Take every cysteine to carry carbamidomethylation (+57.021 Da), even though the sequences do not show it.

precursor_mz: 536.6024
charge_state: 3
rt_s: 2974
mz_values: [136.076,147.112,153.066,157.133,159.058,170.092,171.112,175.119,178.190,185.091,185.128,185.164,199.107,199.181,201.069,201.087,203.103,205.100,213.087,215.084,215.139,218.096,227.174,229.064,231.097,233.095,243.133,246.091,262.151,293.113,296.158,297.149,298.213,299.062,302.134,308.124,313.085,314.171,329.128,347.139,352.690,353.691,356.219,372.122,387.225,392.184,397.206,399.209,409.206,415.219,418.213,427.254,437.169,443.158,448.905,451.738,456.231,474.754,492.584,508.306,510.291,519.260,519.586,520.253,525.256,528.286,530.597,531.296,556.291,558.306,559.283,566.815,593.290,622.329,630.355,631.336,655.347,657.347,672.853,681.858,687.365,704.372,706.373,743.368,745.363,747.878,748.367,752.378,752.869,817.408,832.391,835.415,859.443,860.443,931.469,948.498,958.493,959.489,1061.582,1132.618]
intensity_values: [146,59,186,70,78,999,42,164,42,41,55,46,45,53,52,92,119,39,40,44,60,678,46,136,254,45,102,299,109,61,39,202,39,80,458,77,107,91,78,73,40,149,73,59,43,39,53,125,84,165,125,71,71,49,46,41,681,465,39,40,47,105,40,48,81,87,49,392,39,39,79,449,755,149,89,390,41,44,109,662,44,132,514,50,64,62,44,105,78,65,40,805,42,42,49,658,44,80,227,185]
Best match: NMTEALLELHGHSR [confident]
Monoisotopic mass: 1606.7886 Da; Intensity explained: 72%; Cleavages seen: 12 of 13; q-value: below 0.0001; Protein match: Coronin-2B (CORO2B, Q9UQ03); Residues: 125-138; Organism: Homo sapiens; Precursor neutral mass: 1606.785 Da
Fragment annotation:
157.133,internal AL-CO
175.119,y1
185.128,internal AL
199.181,internal LL-CO
201.087,internal EA
203.103,internal TE-CO
205.100,internal MT-CO
213.087,internal TE-H2O
215.084,internal MT-H2O
215.139,internal LE-CO
218.096,a2
227.174,internal LL
229.064,b2-NH3
231.097,internal TE
233.095,internal MT
243.133,internal LE
246.091,b2
262.151,y2
297.149,y5++
298.213,internal ALL
302.134,internal TEA
314.171,internal EAL
329.128,b3-H2O
347.139,b3
353.691,y6++
356.219,internal LLE
399.209,y3
409.206,y7-H2O++
415.219,internal TEAL
418.213,y7++
427.254,internal EALL
456.231,y4
474.754,y8++
530.597,parent-H2O+++
531.296,y9++
558.306,y10-NH3++
566.815,y10++
593.290,y5
622.329,y11-H2O++
631.336,y11++
672.853,y12-H2O++
681.858,y12++
706.373,y6
817.408,y7-H2O
835.415,y7
931.469,y8-NH3
948.498,y8
1061.582,y9
1132.618,y10

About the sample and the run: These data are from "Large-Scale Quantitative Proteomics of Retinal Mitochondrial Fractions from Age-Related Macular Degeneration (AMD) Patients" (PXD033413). The material is from Homo sapiens. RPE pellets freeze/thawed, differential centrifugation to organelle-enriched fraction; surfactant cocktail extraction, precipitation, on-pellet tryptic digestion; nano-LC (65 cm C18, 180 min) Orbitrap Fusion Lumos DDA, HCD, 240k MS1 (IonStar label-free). Protease used: trypsin. Which instrument? Orbitrap Fusion Lumos.